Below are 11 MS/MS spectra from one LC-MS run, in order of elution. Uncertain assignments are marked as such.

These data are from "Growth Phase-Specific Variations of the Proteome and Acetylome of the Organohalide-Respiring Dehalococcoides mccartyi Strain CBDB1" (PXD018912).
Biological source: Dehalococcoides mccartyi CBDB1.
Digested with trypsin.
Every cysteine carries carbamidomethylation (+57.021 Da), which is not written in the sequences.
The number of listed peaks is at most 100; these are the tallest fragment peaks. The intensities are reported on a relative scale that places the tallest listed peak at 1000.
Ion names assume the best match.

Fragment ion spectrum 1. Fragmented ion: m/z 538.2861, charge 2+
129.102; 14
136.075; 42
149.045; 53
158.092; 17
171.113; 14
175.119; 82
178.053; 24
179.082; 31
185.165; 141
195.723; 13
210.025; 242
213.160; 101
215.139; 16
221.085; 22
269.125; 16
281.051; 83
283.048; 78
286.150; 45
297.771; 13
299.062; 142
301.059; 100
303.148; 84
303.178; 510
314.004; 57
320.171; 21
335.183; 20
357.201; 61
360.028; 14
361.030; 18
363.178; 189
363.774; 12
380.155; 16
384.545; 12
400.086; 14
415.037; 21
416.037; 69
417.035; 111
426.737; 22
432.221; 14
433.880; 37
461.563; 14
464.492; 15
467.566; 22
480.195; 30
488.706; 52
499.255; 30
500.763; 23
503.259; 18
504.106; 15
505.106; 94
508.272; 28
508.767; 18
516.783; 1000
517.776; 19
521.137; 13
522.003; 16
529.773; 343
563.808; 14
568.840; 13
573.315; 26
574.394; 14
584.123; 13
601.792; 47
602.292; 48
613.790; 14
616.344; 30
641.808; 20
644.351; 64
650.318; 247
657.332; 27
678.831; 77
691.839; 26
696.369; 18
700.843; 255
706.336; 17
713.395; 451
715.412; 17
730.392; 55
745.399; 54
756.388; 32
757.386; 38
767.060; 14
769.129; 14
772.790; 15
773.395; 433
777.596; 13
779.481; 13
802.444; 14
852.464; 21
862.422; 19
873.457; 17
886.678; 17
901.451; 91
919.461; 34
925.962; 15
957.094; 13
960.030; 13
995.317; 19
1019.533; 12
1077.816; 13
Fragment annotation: 303.18 y2 | 713.40 y6 | 773.40 b6 | 529.77 parent-NH3++ | 363.18 b2 | 901.45 b7 | 175.12 y1 | 644.35 b5 | 357.20 y6++ | 745.40 a6 | 286.15 y2-NH3 | 136.08 imm Y | 179.08 a1 | 616.34 y5 | 573.32 b4 | 426.74 y7-NH3++ | 852.46 y7-NH3 | 335.18 a2 | 503.26 y4 | 696.37 y6-NH3 | 873.46 a7 | 158.09 y1-NH3 | 432.22 y3
Assignment: (carb)-YRPLAEQR
Reliability: probable
Other contenders: none
PTMs: carbamylation on the N-terminus | Neutral mass: 1074.558 Da

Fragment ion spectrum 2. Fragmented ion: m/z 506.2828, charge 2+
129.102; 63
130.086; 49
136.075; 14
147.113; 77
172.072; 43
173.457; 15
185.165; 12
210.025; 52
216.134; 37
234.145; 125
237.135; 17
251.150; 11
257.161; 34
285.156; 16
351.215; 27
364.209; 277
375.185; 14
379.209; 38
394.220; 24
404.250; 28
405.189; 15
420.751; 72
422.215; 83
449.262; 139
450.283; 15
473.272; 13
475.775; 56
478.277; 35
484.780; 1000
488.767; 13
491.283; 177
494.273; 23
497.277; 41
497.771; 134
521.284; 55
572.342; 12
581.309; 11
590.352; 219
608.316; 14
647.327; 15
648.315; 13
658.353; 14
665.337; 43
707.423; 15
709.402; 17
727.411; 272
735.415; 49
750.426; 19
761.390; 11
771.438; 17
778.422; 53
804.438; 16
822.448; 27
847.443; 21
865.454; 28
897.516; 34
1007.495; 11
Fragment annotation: 364.21 y7++ | 727.41 y7 | 590.35 y6 | 491.28 y5 | 449.26 y9++ | 497.77 parent-NH3++ | 234.15 y2 | 422.22 b4 | 147.11 y1 | 420.75 y8++ | 129.10 y1-H2O | 521.28 b5 | 778.42 b8 | 130.09 y1-NH3 | 172.07 b2 | 665.34 b7 | 497.28 parent-H2O++ | 216.13 y2-H2O | 897.52 y9 | 257.16 a3 | 865.45 b9 | 404.25 y4 | 394.22 a4 | 847.44 b9-H2O | 750.43 a8 | 237.14 int. HV | 709.40 y7-H2O | 285.16 b3 | 647.33 b7-H2O | 608.32 b6 | 473.27 y5-H2O | 572.34 y6-H2O | 251.15 int. LH
Assignment: (carb)-AGLHVSGLSK
Reliability: probable
Other contenders: none
PTMs: carbamylation on the N-terminus | Neutral mass: 1010.551 Da

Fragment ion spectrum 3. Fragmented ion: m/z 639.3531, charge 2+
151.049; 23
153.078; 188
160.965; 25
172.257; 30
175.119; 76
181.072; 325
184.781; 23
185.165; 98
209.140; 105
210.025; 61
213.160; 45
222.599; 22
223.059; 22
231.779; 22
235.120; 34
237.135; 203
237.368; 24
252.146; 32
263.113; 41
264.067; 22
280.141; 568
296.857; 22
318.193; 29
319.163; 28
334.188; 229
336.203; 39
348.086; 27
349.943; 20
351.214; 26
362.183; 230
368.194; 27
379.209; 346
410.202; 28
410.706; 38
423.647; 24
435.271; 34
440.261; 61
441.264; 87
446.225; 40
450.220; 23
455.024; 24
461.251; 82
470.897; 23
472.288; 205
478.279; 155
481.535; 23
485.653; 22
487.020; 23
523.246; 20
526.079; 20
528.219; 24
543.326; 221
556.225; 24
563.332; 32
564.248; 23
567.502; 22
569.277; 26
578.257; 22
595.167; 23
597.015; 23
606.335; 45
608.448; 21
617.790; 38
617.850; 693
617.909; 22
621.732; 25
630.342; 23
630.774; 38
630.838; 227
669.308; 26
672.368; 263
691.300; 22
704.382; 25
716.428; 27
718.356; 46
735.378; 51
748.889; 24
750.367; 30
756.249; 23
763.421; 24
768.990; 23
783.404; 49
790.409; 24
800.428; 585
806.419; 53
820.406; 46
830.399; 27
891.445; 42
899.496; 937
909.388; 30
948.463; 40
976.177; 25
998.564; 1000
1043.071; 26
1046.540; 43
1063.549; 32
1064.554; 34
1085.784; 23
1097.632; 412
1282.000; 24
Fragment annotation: 998.56 y9 | 899.50 y8 | 800.43 y7 | 280.14 b2 | 1097.63 y10 | 379.21 b3 | 181.07 b1 | 672.37 y6 | 630.84 parent-NH3++ | 543.33 y5 | 472.29 y4 | 153.08 a1 | 478.28 b4 | 175.12 y1 | 806.42 b7 | 735.38 b6 | 783.40 y7-NH3 | 718.36 b6-NH3 | 606.34 b5 | 252.15 a2 | 368.19 b6++ | 351.21 a3 | 630.34 parent-H2O++
Assignment: (carb)-HVVVQEAPSIR
Reliability: probable
Other contenders: none
PTMs: carbamylation on the N-terminus | Neutral mass: 1276.692 Da

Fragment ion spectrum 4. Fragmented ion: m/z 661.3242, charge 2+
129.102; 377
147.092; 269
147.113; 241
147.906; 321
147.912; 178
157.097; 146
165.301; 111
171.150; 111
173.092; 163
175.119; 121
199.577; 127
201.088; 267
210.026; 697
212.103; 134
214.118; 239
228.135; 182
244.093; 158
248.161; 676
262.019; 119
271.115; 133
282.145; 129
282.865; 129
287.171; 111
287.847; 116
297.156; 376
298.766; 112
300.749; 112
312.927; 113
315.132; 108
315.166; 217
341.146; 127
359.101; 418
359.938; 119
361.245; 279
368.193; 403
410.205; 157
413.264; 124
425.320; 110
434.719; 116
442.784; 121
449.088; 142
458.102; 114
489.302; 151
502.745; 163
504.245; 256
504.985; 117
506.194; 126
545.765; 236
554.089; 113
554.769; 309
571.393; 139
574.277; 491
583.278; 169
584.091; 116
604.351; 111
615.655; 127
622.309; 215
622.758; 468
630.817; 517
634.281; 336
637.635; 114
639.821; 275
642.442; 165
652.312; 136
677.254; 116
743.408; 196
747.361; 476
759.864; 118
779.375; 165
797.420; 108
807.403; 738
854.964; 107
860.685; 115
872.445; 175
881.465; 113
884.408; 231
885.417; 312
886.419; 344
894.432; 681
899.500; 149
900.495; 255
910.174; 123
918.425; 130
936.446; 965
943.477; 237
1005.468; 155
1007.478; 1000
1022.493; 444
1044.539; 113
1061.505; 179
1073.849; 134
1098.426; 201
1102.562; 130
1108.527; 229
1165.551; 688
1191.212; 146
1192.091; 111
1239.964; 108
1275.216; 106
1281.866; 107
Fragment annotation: 1007.48 y9 | 936.45 y8 | 807.40 y7 | 1165.55 y11 | 248.16 y2 | 574.28 y11-H2O++ | 368.19 b4-H2O | 129.10 a1 | 297.16 b3-H2O | 554.77 y10++ | 361.25 y3 | 504.25 y9++ | 147.11 y1 | 214.12 b2 | 943.48 y9-CH4SO | 545.77 y10-H2O++ | 1108.53 y10 | 315.17 b3 | 743.41 y7-CH4SO | 872.45 y8-CH4SO | 583.28 y11++ | 489.30 y4 | 157.10 b1 | 652.31 parent-H2O++ | 1044.54 y10-CH4SO | 287.17 a3
Assignment: (carb)-LGTAEM(ox)GNQITK
Reliability: probable
Other contenders: none
PTMs: carbamylation on the N-terminus and oxidation on M6 | Neutral mass: 1320.634 Da

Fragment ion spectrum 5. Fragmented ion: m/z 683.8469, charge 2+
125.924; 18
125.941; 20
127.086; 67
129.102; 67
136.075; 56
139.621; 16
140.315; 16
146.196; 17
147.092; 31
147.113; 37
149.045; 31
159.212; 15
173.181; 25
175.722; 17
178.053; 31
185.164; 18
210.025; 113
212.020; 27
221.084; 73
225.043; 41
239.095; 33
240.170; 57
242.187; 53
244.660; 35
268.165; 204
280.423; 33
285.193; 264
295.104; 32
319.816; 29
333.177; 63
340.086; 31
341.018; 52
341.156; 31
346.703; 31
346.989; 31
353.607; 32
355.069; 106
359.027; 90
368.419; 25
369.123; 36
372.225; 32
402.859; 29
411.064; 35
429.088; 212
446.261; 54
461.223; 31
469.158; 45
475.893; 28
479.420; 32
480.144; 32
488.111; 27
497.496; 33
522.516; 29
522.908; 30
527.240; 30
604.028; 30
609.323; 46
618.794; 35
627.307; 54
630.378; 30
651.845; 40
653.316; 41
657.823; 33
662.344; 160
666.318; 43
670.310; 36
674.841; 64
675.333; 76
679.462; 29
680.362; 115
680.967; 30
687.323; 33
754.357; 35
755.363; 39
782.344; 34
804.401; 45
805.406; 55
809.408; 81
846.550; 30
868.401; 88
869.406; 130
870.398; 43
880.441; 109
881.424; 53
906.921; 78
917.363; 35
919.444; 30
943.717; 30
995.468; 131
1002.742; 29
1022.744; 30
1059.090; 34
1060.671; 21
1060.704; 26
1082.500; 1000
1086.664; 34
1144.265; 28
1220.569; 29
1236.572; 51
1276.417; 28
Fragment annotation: 1082.50 y10 | 285.19 b2 | 268.17 b2-NH3 | 995.47 y9 | 680.36 y6 | 880.44 y8 | 809.41 y7 | 675.33 parent-NH3++ | 129.10 y1-H2O | 674.84 parent-H2O++ | 333.18 y3 | 136.08 imm Y | 446.26 y4 | 627.31 y11++ | 1236.57 y11-NH3 | 609.32 y5 | 147.11 y1 | 670.31 b6-NH3 | 618.79 y11-NH3++ | 372.23 b3 | 461.22 b8++ | 1220.57 b11
Assignment: LK(carb)SDAEAYLGEK
Reliability: probable
Other contenders: none
PTMs: carbamylation on K2 | Neutral mass: 1365.679 Da

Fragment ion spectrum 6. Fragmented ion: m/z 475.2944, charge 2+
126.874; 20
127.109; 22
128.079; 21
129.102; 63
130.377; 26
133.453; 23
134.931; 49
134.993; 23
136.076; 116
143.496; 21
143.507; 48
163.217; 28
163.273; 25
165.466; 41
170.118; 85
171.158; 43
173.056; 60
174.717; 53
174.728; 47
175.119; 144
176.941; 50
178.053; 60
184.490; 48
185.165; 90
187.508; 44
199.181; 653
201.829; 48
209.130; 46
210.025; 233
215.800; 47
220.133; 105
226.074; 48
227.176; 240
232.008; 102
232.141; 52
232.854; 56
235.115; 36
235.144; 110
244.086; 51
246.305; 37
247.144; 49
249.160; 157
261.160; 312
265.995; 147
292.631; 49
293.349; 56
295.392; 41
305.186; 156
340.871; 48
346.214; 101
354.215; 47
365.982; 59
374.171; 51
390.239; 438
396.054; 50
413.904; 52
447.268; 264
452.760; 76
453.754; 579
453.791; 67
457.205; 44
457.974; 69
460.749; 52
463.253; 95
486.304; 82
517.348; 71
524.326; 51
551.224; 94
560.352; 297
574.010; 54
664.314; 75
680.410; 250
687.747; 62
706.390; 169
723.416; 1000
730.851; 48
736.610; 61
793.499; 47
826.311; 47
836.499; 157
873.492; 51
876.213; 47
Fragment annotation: 723.42 y5 | 199.18 a2 | 390.24 b3 | 560.35 y4 | 447.27 y3 | 227.18 b2 | 706.39 y5-NH3 | 836.50 y6 | 175.12 y1 | 136.08 imm Y
Assignment: ILYLTK(carb)R
Reliability: probable
Other contenders: none
PTMs: carbamylation on K6 | Neutral mass: 948.574 Da

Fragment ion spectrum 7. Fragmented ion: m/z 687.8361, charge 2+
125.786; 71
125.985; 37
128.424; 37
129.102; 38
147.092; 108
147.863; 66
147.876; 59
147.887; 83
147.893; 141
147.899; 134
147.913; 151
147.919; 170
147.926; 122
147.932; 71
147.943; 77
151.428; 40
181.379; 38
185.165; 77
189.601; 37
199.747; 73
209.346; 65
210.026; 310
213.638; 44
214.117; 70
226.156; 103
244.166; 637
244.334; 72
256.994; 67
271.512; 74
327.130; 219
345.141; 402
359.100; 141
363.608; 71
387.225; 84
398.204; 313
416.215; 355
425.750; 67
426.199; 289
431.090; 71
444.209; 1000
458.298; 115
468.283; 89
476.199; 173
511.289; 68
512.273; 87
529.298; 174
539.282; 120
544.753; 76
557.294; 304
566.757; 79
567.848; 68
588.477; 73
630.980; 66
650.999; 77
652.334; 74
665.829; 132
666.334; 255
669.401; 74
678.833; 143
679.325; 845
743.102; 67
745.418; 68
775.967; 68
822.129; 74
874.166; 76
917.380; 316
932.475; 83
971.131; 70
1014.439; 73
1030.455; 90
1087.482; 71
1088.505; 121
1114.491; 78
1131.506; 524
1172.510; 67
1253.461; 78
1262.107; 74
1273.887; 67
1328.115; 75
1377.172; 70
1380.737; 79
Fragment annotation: nothing assigned
Assignment: no peptide assigned
Neutral mass: 1373.658 Da

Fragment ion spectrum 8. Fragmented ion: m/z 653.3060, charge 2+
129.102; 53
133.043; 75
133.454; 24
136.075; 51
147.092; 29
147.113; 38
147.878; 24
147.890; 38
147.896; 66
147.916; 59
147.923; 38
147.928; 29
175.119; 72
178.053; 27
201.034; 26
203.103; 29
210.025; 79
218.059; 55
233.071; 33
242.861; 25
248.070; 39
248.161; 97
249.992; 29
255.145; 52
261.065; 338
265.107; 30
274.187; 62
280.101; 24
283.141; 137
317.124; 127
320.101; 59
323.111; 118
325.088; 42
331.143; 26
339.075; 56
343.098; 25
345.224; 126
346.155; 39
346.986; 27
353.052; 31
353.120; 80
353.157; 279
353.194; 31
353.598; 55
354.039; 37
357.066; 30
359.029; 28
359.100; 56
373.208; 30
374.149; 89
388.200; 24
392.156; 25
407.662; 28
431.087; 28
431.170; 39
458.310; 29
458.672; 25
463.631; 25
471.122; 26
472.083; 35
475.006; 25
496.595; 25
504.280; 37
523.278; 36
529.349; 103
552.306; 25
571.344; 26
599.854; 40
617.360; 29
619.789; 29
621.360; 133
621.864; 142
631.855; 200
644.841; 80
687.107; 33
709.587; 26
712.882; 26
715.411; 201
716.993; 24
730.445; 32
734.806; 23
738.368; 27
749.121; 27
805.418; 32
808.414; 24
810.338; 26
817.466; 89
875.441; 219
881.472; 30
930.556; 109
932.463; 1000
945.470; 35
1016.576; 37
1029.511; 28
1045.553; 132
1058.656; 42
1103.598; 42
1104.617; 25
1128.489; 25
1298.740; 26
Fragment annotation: 932.46 y9 | 261.07 b2 | 875.44 y8 | 715.41 y7 | 1045.55 y10 | 345.22 y3 | 529.35 y5 | 374.15 b3 | 133.04 imm C(cam) | 175.12 y1 | 274.19 y2 | 346.16 a3 | 431.17 b4 | 523.28 y10++ | 233.07 a2 | 458.31 y4 | 331.14 int. CIG
Assignment: (carb)-GCIGCGEALAVR
Reliability: probable
Other contenders: none
PTMs: carbamylation on the N-terminus | Neutral mass: 1304.597 Da

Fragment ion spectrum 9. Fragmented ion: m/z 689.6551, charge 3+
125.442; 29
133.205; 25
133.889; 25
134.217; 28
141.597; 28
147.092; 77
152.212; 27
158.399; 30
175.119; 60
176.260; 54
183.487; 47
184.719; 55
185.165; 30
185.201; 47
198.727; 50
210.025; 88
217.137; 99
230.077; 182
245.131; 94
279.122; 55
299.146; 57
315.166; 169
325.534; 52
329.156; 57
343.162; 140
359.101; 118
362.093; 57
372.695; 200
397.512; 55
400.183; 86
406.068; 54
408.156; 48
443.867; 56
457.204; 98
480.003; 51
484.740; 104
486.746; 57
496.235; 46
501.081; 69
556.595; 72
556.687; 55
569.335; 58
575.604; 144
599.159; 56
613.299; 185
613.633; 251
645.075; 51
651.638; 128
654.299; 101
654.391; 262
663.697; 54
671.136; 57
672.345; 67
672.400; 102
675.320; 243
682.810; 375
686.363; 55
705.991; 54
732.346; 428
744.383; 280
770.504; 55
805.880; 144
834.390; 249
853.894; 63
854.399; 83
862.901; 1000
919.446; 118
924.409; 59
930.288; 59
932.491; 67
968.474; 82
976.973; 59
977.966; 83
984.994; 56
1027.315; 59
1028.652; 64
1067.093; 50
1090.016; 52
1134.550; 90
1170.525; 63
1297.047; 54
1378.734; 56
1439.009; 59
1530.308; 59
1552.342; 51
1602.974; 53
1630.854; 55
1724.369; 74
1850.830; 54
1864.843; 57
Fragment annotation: 862.90 y16++ | 732.35 y13++ | 682.81 y12++ | 744.38 y6 | 613.63 y17+++ isotope | 834.39 y15++ | 372.70 y6++ | 613.30 y17+++ | 230.08 b2 | 315.17 a3 | 805.88 y14++ | 575.60 y16+++ | 343.16 b3 | 651.64 y18+++ | 919.45 y17++ | 484.74 y8++ | 654.30 y11++ | 457.20 b5 | 400.18 b4 | 854.40 y16-H2O++ isotope | 968.47 y8 | 853.89 y16-H2O++ | 1170.53 y10 | 175.12 y1
Assignment: (carb)-ADIGGFVGHSDSHPQCLAR
Reliability: probable
Other contenders: none
PTMs: carbamylation on the N-terminus | Neutral mass: 2065.943 Da

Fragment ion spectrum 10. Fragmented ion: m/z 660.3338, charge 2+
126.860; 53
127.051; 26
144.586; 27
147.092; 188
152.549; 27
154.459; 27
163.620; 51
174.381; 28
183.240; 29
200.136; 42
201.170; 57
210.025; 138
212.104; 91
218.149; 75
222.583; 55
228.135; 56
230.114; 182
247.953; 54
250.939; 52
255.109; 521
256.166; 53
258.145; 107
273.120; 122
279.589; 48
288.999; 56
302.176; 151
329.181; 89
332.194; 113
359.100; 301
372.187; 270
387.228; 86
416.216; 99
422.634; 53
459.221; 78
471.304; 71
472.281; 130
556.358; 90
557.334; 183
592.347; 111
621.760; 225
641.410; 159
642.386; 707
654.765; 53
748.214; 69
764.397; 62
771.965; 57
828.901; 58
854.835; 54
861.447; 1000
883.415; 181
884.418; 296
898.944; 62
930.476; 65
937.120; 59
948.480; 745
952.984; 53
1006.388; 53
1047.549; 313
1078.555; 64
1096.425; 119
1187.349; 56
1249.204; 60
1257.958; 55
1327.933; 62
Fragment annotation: 861.45 y8 | 948.48 y9 | 255.11 b2-H2O | 1047.55 y10 | 372.19 b3 | 273.12 b2 | 332.19 y3 | 592.35 y5 | 459.22 b4 | 218.15 y2 | 930.48 y9-H2O | 764.40 y7 | 228.14 int. QV
Assignment: (carb)-TQVSPGDFINAK
Reliability: probable
Other contenders: none
PTMs: carbamylation on the N-terminus | Neutral mass: 1318.653 Da

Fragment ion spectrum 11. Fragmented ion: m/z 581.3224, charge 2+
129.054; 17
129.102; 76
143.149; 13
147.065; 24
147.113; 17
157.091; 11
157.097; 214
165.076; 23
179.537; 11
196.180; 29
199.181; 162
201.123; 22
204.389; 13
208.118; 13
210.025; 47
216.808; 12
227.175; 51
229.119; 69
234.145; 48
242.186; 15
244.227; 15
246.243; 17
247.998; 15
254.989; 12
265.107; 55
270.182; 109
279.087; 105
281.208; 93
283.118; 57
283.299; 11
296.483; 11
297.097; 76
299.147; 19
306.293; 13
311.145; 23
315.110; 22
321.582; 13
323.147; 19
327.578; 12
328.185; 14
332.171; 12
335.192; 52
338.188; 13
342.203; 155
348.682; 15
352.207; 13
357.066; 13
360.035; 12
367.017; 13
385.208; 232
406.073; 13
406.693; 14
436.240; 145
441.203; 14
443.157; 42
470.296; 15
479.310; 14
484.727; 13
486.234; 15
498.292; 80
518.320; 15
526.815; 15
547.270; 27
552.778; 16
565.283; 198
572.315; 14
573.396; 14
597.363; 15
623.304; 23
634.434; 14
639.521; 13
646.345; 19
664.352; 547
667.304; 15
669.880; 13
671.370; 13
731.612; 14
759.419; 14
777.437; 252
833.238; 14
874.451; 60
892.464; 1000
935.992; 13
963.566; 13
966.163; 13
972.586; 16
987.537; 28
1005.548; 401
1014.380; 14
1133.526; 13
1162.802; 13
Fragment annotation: 892.46 y8 | 664.35 y6 | 1005.55 y9 | 777.44 y7 | 385.21 b3 | 157.10 b1 | 565.28 y5 | 342.20 int. IDI | 436.24 y4 | 270.18 b2 | 498.29 b4 | 129.10 a1 | 229.12 int. ID | 874.45 y8-H2O | 335.19 y3 | 234.15 y2 | 987.54 y9-H2O | 547.27 y5-H2O | 201.12 int. ID-CO | 646.35 y6-H2O | 147.11 y1 | 242.19 a2 | 470.30 a4 | 597.36 b5 | 328.19 int. DIV | 572.32 parent-H2O++ | 759.42 y7-H2O
Assignment: (carb)-LIDIVETTSK
Reliability: probable
Other contenders: none
PTMs: carbamylation on the N-terminus | Neutral mass: 1160.630 Da